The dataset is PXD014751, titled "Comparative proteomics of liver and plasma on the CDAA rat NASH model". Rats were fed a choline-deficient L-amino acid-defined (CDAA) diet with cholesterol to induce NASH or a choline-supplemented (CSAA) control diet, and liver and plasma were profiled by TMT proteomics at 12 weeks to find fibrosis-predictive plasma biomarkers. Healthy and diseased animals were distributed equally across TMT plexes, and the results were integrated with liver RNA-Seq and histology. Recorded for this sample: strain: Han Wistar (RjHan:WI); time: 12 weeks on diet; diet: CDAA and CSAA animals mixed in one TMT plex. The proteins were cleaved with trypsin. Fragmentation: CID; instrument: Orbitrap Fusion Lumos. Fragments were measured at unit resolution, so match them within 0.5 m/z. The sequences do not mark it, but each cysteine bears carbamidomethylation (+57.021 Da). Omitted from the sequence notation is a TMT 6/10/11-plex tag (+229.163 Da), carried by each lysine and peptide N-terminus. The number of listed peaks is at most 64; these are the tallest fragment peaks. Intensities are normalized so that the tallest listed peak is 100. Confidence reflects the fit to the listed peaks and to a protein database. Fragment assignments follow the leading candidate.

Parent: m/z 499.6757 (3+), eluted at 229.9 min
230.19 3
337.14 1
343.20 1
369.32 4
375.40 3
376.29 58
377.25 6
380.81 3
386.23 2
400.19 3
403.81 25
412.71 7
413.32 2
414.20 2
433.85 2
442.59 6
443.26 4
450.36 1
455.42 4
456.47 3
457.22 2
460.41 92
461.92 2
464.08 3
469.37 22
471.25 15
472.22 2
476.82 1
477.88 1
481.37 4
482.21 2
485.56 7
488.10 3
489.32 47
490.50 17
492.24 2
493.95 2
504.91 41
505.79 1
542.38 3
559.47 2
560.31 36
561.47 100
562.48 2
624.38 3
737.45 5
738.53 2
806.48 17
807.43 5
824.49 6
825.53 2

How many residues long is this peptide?
Residues: 10.

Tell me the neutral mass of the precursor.
1496.005 Da, which is the difference m/z − 1.00728 multiplied by 3.

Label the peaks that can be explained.
  376.29 y(1) +K
  489.32 y(2) +L
  560.31 y(3) +A
  380.81 y(5)++ +SI
  624.38 b(4)
  737.45 b(5) +I
  369.32 b(5)++
  824.49 b(6) +S
  412.71 b(6)++
  469.37 b(7)++ +I
  504.91 b(8)++ +A
  561.47 b(9)++ +L
  471.25 y(2)-H2O
  806.48 b(6)-H2O
  403.81 b(6)-H2O++
  460.41 b(7)-H2O++
  377.25 y(1) 13C
  472.22 y(2)-H2O 13C
  490.50 y(2) 13C
  738.53 b(5) 13C
  807.43 b(6)-H2O 13C
  825.53 b(6) 13C

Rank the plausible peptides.
1) LAPLISIALK (99%)

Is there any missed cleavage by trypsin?
Count: 0.